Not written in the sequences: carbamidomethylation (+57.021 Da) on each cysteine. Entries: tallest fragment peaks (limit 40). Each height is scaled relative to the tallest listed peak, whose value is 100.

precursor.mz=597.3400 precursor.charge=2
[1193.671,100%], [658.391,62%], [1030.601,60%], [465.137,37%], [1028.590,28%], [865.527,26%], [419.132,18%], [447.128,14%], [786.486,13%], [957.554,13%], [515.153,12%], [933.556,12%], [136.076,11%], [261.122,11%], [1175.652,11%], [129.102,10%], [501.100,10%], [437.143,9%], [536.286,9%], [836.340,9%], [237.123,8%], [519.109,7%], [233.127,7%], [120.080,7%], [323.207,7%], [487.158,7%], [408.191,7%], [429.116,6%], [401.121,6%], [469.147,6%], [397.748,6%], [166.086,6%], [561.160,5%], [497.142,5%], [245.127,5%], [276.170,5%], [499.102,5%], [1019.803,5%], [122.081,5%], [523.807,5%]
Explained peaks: 1193.671 precursor, 658.391 y6, 1030.601 y9, 1028.590 b9, 786.486 y7, 957.554 b8, 933.556 y8, 136.076 Y immonium, 261.122 b2, 536.286 b4, 237.123 y2, 233.127 a2, 120.080 F immonium, 323.207 int. KPP, 408.191 b3, 166.086 y1, 245.127 int. PF, 276.170 int. FK
Peptide: YPFKPPKVAF
Confidence in the match: 99%
Modified residues: none | Formula: C62H88N12O12 | Theoretical neutral mass: 1192.6645 Da | Precursor error: +0.8 ppm | Backbone bonds with an ion: 6 of 9 | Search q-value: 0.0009 | Observed mass: 1192.665 Da | Order not shown by the fragments: P5-V8

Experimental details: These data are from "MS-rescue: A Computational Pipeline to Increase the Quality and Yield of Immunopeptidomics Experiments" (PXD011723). Origin (species): Homo sapiens. Protease digestion: not performed. Instrument used: Orbitrap Fusion Lumos.